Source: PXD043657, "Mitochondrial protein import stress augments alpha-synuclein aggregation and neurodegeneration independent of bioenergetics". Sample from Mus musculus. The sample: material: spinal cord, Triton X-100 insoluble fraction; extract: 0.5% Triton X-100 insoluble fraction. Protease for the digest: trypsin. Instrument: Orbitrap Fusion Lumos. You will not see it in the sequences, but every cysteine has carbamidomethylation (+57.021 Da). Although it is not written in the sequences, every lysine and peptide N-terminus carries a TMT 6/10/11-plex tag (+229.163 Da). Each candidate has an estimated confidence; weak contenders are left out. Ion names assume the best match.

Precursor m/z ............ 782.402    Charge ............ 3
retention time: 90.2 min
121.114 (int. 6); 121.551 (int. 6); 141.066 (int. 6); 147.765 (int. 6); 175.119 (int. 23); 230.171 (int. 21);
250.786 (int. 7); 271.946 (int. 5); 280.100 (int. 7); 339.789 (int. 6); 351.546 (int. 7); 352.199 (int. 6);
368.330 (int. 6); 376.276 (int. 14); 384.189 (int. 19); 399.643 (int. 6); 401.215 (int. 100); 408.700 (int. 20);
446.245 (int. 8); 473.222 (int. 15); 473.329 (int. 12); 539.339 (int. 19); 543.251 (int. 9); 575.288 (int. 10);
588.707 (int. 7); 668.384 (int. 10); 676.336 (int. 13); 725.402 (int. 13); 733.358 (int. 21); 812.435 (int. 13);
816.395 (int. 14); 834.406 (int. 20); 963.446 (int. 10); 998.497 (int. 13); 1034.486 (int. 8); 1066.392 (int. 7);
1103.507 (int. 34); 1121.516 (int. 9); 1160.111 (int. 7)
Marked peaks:
y1 +K: 376.276
y2 +Y: 539.339
y3 +E: 668.384
y4 +G: 725.402
y5 +S: 812.435
y7 +GE: 998.497
b2 +DT: 446.245
b3 +E: 575.288
b4 +T: 676.336
b5 +G: 733.358
b6 +T: 834.406
b7 +E: 963.446
b8 +A: 1034.486
b9 +S: 1121.516
b6-18: 816.395
b9-18: 1103.507
whole tag: 230.171
Sequence: DTETGTEASILGESGEYK [99%]
Elemental formula: C94[13C]8H163N21[15N]2O39 | Monoisotopic mass: 2344.1688 Da | Matched intensity: 46% | Taxon: Mus musculus | Residues whose order the peaks leave open: D1-T2, G12-E13